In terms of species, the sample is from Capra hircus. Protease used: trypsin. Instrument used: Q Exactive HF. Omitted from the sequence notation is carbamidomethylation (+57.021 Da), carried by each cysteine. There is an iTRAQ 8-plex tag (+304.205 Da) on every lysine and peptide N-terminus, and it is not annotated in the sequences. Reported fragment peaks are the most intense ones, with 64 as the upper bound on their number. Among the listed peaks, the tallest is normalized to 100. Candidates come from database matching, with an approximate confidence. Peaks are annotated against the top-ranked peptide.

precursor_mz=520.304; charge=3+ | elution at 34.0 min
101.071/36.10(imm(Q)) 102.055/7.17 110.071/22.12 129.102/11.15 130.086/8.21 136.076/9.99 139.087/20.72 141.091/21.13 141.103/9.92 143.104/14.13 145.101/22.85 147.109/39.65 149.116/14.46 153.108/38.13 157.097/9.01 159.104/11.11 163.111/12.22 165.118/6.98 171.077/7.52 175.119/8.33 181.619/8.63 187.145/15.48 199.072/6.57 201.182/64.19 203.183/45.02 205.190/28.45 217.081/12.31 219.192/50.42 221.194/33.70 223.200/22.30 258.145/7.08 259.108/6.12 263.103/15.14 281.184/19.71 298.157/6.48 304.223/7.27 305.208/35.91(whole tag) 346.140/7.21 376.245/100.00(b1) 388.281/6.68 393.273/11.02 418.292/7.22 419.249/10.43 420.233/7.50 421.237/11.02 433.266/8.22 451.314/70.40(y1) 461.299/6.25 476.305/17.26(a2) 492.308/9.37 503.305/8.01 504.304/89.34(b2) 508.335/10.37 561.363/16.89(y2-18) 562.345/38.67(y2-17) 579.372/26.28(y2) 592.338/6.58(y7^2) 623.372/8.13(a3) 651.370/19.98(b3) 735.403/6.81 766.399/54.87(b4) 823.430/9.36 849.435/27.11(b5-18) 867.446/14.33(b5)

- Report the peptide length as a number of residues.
  8 residues.

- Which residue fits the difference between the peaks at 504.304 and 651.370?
  The residue matching the gap of 147.066 is phenylalanine (F), residue mass 147.068.

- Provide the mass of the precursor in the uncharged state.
  It is 1557.890 Da, since (m/z − 1.00728) × 3 gives that value.

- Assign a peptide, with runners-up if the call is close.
  AQFDTLQK (99%)

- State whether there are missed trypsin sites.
  No.

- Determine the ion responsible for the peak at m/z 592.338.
  You are looking at y7^2 at m/z 592.338, which corresponds to the last 7 residues (QFDTLQK), charge 2+.